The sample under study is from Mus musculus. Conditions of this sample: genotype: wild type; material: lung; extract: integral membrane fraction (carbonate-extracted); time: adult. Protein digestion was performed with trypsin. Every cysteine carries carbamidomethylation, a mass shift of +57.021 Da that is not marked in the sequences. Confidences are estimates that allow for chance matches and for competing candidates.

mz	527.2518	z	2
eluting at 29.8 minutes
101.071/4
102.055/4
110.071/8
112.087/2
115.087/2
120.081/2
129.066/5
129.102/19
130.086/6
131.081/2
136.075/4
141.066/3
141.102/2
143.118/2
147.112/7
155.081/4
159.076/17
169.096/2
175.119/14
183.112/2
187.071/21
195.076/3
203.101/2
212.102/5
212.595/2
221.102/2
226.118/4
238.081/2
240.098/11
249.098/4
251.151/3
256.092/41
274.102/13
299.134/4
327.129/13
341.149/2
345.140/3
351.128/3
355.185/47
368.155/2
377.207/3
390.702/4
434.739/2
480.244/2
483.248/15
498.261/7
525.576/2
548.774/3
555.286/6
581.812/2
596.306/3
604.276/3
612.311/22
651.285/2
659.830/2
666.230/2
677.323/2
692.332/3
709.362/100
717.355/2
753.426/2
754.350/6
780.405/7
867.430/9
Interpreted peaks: 709.362 = y7, 355.185 = y7 2+, 256.092 = b3-H2O, 612.311 = y6, 187.071 = b2, 159.076 = a2, 175.119 = y1, 274.102 = b3, 327.129 = b4-H2O, 867.430 = y9, 780.405 = y8, 498.261 = y4, 555.286 = y5, 212.102 = PGG internal, 226.118 = APG internal, 155.081 = PG internal, 390.702 = y8 2+, 102.055 = imm E, 692.332 = y7-NH3, 345.140 = b4, 112.087 = imm R-NH3, 169.096 = AP internal, 141.102 = AP-CO internal
Best candidate: DASAPGGPPER - 99%
Modified residues: none
Elemental formula: C43H68N14O17
Error: +0.3 ppm
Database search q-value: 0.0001